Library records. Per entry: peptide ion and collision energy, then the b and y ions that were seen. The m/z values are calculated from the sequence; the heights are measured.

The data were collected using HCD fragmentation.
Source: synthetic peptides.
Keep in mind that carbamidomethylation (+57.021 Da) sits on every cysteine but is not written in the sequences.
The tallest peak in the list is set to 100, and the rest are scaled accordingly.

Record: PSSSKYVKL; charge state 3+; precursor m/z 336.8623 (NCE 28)
132.102 40 y1
185.092 33 b2
244.129 5 b5^2+
260.197 100 y2
261.668 9 y4^2+
272.124 16 b3
325.661 8 b6^2+
325.715 4 y5^2+
359.156 17 b4
359.265 38 y3
369.231 10 y6^2+
375.195 6 b7^2+
412.747 18 y7^2+
439.243 8 b8^2+
456.263 37 y8^2+
487.251 12 b5
522.329 28 y4
650.314 6 b6
650.424 6 y5
737.456 9 y6
749.383 5 b7
824.488 3 y7

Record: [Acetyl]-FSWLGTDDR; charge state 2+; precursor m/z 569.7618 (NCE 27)
175.119 5 y1
277.118 4 b2
290.146 7 y2
405.173 4 y3
431.706 5 y7^2+
463.198 24 b3
475.222 4 y8^2+
506.221 8 y4
563.242 100 y5
576.282 8 b4
633.303 1 b5
676.326 46 y6
862.405 6 y7
949.437 6 y8

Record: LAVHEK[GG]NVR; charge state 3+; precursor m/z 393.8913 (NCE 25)
175.119 3 y1
185.128 7 b2
274.187 1 y2
388.230 3 y3
448.738 49 y6^2+
498.273 53 y7^2+
533.791 100 y8^2+
630.368 5 y4
759.411 16 y5
896.470 4 y6

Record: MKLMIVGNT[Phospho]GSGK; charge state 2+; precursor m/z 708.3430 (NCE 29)
147.113 12 y1
260.143 89 b2
291.166 11 y3
348.188 42 y4
373.227 91 b3
504.267 40 b4
617.351 42 b5
642.823 23 y12^2+
700.266 91 y7
716.420 47 b6
799.335 99 y8
912.419 84 y9
1043.459 79 y10
1156.543 100 y11

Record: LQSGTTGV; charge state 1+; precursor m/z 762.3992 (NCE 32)
175.108 10 y2
242.150 100 b2
276.155 53 y3
329.182 26 b3
377.203 12 y4
434.225 6 y5
487.251 19 b5
521.257 50 y6
588.299 14 b6
649.315 8 y7

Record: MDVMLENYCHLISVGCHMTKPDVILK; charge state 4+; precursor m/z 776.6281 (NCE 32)
147.113 20 y1
247.075 100 b2
260.197 27 y2
346.143 72 b3
373.281 7 y3
472.349 12 y4
477.184 6 b4
522.810 2 y9^2+
590.268 2 b5
591.339 7 y10^2+
650.022 3 y17^3+
671.354 1 y11^2+
684.429 17 y6
699.865 10 y12^2+
703.365 4 y18^3+
749.399 4 y13^2+
757.720 6 y19^3+
792.915 18 y14^2+
795.734 12 y20^3+
812.524 6 y7
838.748 16 y21^3+
849.458 17 y15^2+
876.443 26 y22^3+
906.000 13 y16^2+
913.572 17 y8
920.123 28 y23^3+
953.146 4 y24^3+
974.529 13 y17^2+
986.467 2 b25^3+
991.488 6 y25^3+
1044.612 8 y9
1054.544 9 y18^2+
1136.076 7 y19^2+
1181.671 3 y10
1193.097 5 y20^2+
1257.619 7 y21^2+
1314.161 3 y22^2+
1398.723 4 y12
1584.824 2 y14

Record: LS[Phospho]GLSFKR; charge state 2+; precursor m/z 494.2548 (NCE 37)
175.119 51 y1
269.161 20 y4^2+
303.214 12 y2
325.703 7 y5^2+
354.214 2 y6^2+
450.282 28 y3
537.314 100 y4
650.398 14 y5
707.420 15 y6